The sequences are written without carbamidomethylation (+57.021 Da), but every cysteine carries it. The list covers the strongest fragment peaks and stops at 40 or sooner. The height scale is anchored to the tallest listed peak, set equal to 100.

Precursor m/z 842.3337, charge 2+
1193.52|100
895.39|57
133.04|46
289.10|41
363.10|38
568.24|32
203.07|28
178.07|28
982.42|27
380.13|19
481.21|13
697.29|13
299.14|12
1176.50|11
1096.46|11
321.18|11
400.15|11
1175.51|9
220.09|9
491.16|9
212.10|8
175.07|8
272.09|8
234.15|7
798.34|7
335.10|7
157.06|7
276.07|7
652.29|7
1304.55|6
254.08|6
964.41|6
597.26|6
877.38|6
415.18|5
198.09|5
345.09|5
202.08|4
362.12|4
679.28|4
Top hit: SDCQPNSPTESCSSK
Assignment confidence: 0.99
Modifications: only the fixed ones
Calculated mass: 1682.6512 Da
Error: +1.0 ppm
Intensity explained: 85%
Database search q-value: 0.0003
Neutral mass: 1682.653 Da
Order not shown by the fragments: S1-D2, S14-K15
Annotation: {"y11": 1193.52, "y8": 895.39, "imm C(cam)": 133.04, "int. CQ": 289.10, "b3": 363.10, "y5": 568.24, "b2": 203.07, "y9": 982.42, "y4": 481.21, "y6": 697.29, "int. PNS": 299.14, "y11-NH3": 1176.50, "y10": 1096.46, "y3": 321.18, "y11-H2O": 1175.51, "b4": 491.16, "int. PN": 212.10, "a2": 175.07, "y2": 234.15, "y7": 798.34, "a3": 335.10, "int. DC": 276.07, "y12-H2O 2+": 652.29, "y12-NH3": 1304.55, "y9-H2O": 964.41, "y11 2+": 597.26, "y8-H2O": 877.38, "int. SPTE": 415.18, "b3-H2O": 345.09, "int. NS": 202.08, "y6-H2O": 679.28}

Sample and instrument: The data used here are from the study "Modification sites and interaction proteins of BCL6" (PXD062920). The sample under study is from Homo sapiens. The study maps post-translational modification sites of the transcriptional repressor BCL6 and identifies its interacting proteins. BCL6 immunocomplexes were separated by gel, and the BCL6 band was excised and analysed by mass spectrometry. BCL6 immunoprecipitation, gel band excision, in-gel trypsin digestion; LC-MS/MS on Orbitrap Fusion Lumos. Experimental condition: material: BCL6 immunocomplex gel band; extract: BCL6 immunoprecipitation, in-gel trypsin digest; treatment: bait: BCL6. Proteolytic enzyme: trypsin. Measured on Orbitrap Fusion Lumos (HCD).